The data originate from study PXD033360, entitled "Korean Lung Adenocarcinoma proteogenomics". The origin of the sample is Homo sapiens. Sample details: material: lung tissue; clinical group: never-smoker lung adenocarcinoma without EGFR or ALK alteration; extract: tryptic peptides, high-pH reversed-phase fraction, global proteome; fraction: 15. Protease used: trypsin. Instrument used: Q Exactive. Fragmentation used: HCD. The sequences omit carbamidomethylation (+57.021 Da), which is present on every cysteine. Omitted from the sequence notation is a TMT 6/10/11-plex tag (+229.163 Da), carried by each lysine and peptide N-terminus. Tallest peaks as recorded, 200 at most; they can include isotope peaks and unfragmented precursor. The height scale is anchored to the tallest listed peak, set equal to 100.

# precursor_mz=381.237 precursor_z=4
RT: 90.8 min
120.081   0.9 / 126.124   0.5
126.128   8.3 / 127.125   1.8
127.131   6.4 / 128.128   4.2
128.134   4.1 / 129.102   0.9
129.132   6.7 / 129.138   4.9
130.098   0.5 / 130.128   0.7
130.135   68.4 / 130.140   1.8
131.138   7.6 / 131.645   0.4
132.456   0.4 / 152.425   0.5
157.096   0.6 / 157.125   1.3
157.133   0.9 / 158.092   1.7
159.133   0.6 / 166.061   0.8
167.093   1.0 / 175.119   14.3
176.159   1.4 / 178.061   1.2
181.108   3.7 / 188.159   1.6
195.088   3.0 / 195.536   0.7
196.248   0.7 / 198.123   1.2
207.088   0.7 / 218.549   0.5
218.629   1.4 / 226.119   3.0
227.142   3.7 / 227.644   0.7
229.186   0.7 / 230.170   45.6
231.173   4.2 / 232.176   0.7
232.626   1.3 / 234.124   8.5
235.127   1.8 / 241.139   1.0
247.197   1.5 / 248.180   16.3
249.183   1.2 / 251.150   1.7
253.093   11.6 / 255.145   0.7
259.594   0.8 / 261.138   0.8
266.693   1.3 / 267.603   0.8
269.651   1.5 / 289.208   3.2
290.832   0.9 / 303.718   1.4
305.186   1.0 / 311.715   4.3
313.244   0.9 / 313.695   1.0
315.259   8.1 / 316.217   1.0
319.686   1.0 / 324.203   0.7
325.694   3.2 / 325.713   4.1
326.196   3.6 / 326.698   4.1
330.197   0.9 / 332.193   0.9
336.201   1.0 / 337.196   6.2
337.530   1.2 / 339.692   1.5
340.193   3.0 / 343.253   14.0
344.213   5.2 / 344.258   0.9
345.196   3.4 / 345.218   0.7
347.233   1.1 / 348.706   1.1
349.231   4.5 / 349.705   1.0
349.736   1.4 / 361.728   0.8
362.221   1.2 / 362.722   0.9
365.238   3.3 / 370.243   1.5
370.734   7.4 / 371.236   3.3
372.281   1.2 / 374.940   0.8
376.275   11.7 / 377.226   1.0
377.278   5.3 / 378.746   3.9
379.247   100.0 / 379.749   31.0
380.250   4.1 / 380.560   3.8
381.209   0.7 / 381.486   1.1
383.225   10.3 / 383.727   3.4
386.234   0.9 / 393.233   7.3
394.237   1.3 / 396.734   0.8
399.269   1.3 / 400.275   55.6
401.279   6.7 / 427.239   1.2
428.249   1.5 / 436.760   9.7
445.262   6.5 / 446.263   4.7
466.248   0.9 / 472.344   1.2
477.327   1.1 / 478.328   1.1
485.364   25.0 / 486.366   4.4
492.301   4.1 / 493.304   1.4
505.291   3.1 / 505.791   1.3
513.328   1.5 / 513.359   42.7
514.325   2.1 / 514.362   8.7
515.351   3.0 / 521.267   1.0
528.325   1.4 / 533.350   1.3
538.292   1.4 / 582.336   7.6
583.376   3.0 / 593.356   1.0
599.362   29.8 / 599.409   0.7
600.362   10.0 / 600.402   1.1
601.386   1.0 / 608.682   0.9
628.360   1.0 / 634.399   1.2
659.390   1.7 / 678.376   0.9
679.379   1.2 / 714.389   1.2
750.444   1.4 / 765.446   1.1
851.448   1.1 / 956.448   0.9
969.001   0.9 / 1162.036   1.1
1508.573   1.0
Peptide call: IGLHDPQKR, confident, 99%
Elemental formula: C62[13C]8H118N18[15N]2O17; Calculated mass: 1520.9193 Da; Taxon: Homo sapiens; Specificity: one end was not made by the enzyme
Ion assignments: 126.124 is reporter | 126.128 is reporter | 127.125 is reporter | 127.131 is reporter | 128.128 is reporter | 128.134 is reporter | 129.132 is reporter | 129.138 is reporter | 130.128 is reporter | 130.135 is reporter | 130.140 is reporter | 131.138 is reporter | 158.092 is y1-17 | 175.119 is y1 | 198.123 is internal-PQ-28 | 226.119 is internal-PQ | 230.170 is whole tag | 231.173 is whole tag iso1 | 232.176 is whole tag iso2 | 251.150 is internal-LH | 253.093 is internal-HD | 266.693 is y2^2 | 315.259 is a1 | 325.713 is b4^2 | 337.196 is y6^3 | 337.530 is y6^3 iso1 | 343.253 is b1 | 344.258 is b1 iso1 | 370.734 is y4-17^2 | 371.236 is y4-17^2 iso1 | 372.281 is a2 | 379.247 is y4^2 | 379.749 is y4^2 iso1 | 380.250 is y4^2 iso2 | 383.225 is b5^2 | 383.727 is b5^2 iso1 | 400.275 is b2 | 401.279 is b2 iso1 | 428.249 is y5-17^2 | 436.760 is y5^2 | 485.364 is a3 | 486.366 is a3 iso1 | 505.291 is y6^2 | 505.791 is y6^2 iso1 | 513.359 is b3 | 514.362 is y2-18 | 515.351 is y2-17 | 583.376 is internal-PQK | 765.446 is b5